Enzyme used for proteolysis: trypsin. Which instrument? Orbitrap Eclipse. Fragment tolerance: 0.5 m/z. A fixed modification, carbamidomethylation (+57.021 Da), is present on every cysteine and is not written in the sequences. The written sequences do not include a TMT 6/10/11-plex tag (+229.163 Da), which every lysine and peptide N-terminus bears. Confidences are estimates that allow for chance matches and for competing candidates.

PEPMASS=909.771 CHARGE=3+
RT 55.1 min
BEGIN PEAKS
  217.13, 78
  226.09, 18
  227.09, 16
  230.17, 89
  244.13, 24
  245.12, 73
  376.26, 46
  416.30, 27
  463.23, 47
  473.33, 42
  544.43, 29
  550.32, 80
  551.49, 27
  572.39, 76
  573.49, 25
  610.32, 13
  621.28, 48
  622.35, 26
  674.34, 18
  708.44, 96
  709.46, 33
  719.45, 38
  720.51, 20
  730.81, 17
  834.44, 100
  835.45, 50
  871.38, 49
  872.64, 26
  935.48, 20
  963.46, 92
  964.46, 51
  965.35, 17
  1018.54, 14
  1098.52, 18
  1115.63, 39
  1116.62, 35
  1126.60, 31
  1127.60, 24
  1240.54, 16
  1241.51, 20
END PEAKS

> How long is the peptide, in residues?
19 amino acid residues.

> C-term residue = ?
K = lysine.

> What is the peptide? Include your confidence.
#1 WGVFDEYNEDQPFYSASSK (confident)

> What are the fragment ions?
376.26 y1, 416.30 b1, 463.23 y2, 473.33 b2, 544.43 a3, 550.32 y3, 551.49 y3 13C, 572.39 b3, 573.49 b3 13C, 621.28 y4, 708.44 y5, 709.46 y5 13C, 719.45 b4, 720.51 b4 13C, 834.44 b5, 835.45 b5 13C, 871.38 y6, 935.48 a6, 963.46 b6, 964.46 b6 13C, 1018.54 y7, 1098.52 a7 or y8-NH3, 1115.63 y8, 1126.60 b7, 1127.60 b7 13C, 1240.54 b8

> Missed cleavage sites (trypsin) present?
Missed sites: 0.

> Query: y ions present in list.
y1, y2, y3, y4, y5, y6, y7 and y8.